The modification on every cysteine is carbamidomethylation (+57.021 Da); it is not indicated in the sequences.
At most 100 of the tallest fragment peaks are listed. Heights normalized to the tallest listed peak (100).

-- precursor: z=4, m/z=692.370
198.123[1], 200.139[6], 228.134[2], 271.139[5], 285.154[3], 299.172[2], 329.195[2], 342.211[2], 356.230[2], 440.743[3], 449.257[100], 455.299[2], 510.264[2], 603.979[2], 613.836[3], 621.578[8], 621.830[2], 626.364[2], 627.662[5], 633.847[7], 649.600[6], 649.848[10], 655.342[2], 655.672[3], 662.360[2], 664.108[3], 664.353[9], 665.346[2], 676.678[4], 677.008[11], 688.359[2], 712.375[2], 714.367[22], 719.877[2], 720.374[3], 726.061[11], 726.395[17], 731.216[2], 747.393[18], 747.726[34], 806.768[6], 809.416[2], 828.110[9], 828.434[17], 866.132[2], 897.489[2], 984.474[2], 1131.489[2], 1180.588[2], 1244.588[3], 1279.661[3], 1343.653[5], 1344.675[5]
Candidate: GNIK[GG]VLM[Oxidation]ATNRPDTLDPALMRPGR 90%
Formula: C116H200N38O36S2
Calculated mass: 2765.4429 Da
Share of listed intensity explained: 63%
Bonds covered: 11 of 23
Residues whose order the peaks leave open: G1-N2, T9-R11, P12-D13, T14-D16, P17-R21, P22-R24
Annotated peaks: 329.195 y3; 449.257 y8²⁺; 613.836 y11²⁺; 719.877 y13²⁺; 603.979 y16³⁺; 627.662 y17³⁺; 676.678 y18³⁺; 714.367 y19³⁺; 747.393 y20³⁺; 828.110 y21³⁺; 649.600 y22⁴⁺; 285.154 b3; 626.364 b5; 440.743 y8-NH3²⁺; 510.264 b4-NH3; 200.139 internal NI-CO; 228.134 internal NI; 342.211 internal K[GG]V; 356.230 internal IK[GG]; 455.299 internal IK[GG]V; 649.848 y22⁴⁺ isotope; 720.374 y13²⁺ isotope; 747.726 y20³⁺ isotope

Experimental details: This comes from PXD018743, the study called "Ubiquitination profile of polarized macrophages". Species: Mus musculus. Conditions of this sample: material: macrophages; treatment: vehicle (PBS); extract: K-ε-GG ubiquitin remnant peptide enrichment. Cleavage enzyme: trypsin. Fragmentation: HCD; instrument: Q Exactive.